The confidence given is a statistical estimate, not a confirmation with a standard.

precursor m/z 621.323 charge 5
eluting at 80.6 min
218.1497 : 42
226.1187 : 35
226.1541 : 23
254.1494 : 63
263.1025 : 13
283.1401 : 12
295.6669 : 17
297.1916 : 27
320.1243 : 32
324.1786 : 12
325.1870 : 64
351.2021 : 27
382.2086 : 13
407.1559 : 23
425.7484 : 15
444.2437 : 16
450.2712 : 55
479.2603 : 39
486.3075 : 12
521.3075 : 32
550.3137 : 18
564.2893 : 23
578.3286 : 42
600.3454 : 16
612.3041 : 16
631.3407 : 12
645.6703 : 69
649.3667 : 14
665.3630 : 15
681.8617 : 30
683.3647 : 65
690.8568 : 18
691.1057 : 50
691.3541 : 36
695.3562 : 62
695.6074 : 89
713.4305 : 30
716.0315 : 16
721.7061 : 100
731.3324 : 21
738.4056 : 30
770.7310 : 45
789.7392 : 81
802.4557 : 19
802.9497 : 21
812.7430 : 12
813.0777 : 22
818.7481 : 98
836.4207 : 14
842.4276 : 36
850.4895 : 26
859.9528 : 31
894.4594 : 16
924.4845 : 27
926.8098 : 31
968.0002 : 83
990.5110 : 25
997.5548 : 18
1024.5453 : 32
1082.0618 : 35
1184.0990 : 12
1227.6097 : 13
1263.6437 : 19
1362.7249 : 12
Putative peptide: GAPVPGVASGFDLSEDKLTYTFHLRPEAK (prob. 99%)
Mods: none
Calculated monoisotopic mass: 3101.5822 Da
Observed mass: 3101.579 Da
What each peak is: 218.1497 y2, 444.2437 y4, 600.3454 y5, 713.4305 y6, 850.4895 y7, 425.7484 y7++, 997.5548 y8, 631.3407 y10++, 1362.7249 y11, 681.8617 y11++, 738.4056 y12++, 802.4557 y13++, 924.4845 y15++, 968.0002 y16++, 645.6703 y16+++, 1024.5453 y17++, 683.3647 y17+++, 1082.0618 y18++, 721.7061 y18+++, 770.7310 y19+++, 1184.0990 y20++, 789.7392 y20+++, 1227.6097 y21++, 818.7481 y21+++, 842.4276 y22+++, 894.4594 y24+++, 926.8098 y25+++, 226.1187 b3, 325.1870 b4, 479.2603 b6, 578.3286 b7, 649.3667 b8, 297.1916 a4, 254.1494 int VPG, 263.1025 int FD, 320.1243 int GFD, 351.2021 int PVPG, 407.1559 int SGFD, 450.2712 int PVPGV, 521.3075 int PVPGVA

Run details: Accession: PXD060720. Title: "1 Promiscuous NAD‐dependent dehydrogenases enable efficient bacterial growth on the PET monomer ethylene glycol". The sample comes from Paracoccus denitrificans SD1. Sample conditions: material: cells. Digestion: trypsin. Fragment spectra were generated by HCD and measured on Orbitrap Exploris 480.